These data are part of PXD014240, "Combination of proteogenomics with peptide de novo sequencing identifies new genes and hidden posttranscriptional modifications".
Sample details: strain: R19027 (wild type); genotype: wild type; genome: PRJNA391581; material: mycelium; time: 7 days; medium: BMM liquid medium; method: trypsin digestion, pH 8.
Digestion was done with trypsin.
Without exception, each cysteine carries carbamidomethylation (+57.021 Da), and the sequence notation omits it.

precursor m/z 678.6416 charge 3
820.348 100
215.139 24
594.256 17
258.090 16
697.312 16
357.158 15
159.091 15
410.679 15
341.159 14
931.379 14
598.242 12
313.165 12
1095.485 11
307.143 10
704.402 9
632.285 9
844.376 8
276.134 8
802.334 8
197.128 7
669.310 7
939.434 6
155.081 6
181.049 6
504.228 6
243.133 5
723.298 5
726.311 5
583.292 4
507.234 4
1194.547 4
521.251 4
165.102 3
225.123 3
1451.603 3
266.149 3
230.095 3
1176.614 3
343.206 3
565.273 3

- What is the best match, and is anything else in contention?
  1. ELPGWPCVFQPEGTECK (confident)

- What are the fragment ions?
  820.348 -> y7, 215.139 -> a2, 594.256 -> y5, 258.090 -> int. PC, 697.312 -> int. PGWPCV, 357.158 -> int. PCV, 159.091 -> imm W, 410.679 -> y7(2+), 341.159 -> int. PGW, 931.379 -> y8-NH3, 598.242 -> int. PGWPC, 1095.485 -> y9, 307.143 -> y2, 632.285 -> int. PCVFQ, 276.134 -> int. FQ, 802.334 -> y7-H2O, 939.434 -> b8, 155.081 -> int. PG, 504.228 -> int. PCVF, 243.133 -> b2, 723.298 -> y6, 726.311 -> y12(2+), 583.292 -> b5, 1194.547 -> y10, 225.123 -> b2-H2O, 1451.603 -> y12, 230.095 -> int. PC-CO, 565.273 -> b5-H2O

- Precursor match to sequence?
  Theory gives m/z 678.6414; the error is then +0.3 ppm.